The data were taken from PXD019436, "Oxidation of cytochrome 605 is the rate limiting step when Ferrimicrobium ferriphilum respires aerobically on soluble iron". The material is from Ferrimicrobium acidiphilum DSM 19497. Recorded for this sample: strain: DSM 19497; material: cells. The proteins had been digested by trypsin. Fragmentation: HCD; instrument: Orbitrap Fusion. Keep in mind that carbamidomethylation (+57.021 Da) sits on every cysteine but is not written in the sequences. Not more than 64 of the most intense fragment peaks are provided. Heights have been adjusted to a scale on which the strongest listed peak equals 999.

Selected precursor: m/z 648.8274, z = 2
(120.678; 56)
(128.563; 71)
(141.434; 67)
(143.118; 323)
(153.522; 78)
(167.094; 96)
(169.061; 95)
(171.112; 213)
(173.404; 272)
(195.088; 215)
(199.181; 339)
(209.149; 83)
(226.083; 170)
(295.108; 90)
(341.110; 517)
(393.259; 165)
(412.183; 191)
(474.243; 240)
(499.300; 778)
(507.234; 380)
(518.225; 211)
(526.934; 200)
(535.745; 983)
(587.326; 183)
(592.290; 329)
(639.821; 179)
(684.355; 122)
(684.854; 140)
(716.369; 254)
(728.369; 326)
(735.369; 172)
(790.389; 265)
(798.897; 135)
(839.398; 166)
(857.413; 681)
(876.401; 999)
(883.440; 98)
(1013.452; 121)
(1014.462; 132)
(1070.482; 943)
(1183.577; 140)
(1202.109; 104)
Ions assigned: y4 474.243; y5 587.326; y6 716.369; y7 876.401; y8 1013.452; y8(2+) 507.234; y9 1070.482; y9(2+) 535.745; y10 1183.577; y10(2+) 592.290; a2 199.181; parent-H2O(2+) 639.821; IG-CO internal 143.118; GH-CO internal 167.094; IG internal 171.112; GH internal 195.088; y8 isotope 1014.462
Suggested sequence: LIGHCELQGNR
Match probability: 99%
Molecular formula: C53H89N19O17S; Matched intensity: 54%; Backbone bonds with an ion: 7 of 10; Taxon: Ferrimicrobium acidiphilum; Observed mass: 1295.640 Da; Order not shown by the fragments: Q8-R11